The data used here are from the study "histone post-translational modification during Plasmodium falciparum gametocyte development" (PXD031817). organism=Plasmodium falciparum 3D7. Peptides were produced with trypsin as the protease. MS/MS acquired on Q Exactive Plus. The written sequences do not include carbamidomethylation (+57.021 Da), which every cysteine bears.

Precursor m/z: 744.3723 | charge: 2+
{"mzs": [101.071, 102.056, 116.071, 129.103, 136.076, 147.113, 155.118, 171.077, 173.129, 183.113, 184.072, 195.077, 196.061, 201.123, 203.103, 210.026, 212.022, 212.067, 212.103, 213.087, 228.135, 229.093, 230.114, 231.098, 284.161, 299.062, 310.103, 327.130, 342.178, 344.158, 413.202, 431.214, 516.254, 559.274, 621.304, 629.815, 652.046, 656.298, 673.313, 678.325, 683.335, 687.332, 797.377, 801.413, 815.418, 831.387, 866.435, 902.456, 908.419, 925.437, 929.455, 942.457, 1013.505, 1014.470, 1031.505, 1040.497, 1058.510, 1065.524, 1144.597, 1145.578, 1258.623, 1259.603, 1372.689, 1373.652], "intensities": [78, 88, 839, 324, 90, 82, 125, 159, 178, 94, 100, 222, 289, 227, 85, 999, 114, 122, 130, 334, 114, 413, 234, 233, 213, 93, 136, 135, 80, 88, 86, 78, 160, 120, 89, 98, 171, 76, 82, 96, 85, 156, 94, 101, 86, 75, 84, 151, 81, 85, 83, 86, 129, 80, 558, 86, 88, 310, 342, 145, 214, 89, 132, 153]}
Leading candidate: LSTEQNKTEINNP
Probability: 99%
PTMs: none; Calculated mass: 1486.7264 Da; Precursor mass error: +2.5 ppm; Intensity explained: 60%; Protein match: Uncharacterized protein (PF3D7_0625700, C6KT93); Species: Plasmodium falciparum; Measured neutral mass: 1486.730 Da
Peaks accounted for:
m/z 101.071: imm(Q)
m/z 102.056: imm(E)
m/z 116.071: y1+
m/z 173.129: a2+
m/z 183.113: b2-H2O+
m/z 201.123: b2+
m/z 203.103: internal TE-CO
m/z 212.103: y2-H2O+
m/z 213.087: y2-NH3+
m/z 228.135: internal IN
m/z 229.093: internal NN
m/z 230.114: y2+
m/z 231.098: internal TE
m/z 284.161: b3-H2O+
m/z 327.130: y3-NH3+
m/z 342.178: internal INN
m/z 344.158: y3+
m/z 413.202: b4-H2O+
m/z 431.214: b4+
m/z 516.254: b9++
m/z 559.274: b5+
m/z 621.304: b11-NH3++
m/z 629.815: b11++
m/z 656.298: b6-NH3+
m/z 673.313: b6+
m/z 678.325: b12-NH3++
m/z 687.332: y6+
m/z 801.413: b7+
m/z 815.418: y7+
m/z 902.456: b8+
m/z 929.455: y8+
m/z 1013.505: b9-H2O+
m/z 1014.470: b9-NH3+
m/z 1031.505: b9+
m/z 1040.497: y9-NH3+
m/z 1144.597: b10+
m/z 1258.623: b11+
m/z 1372.689: b12+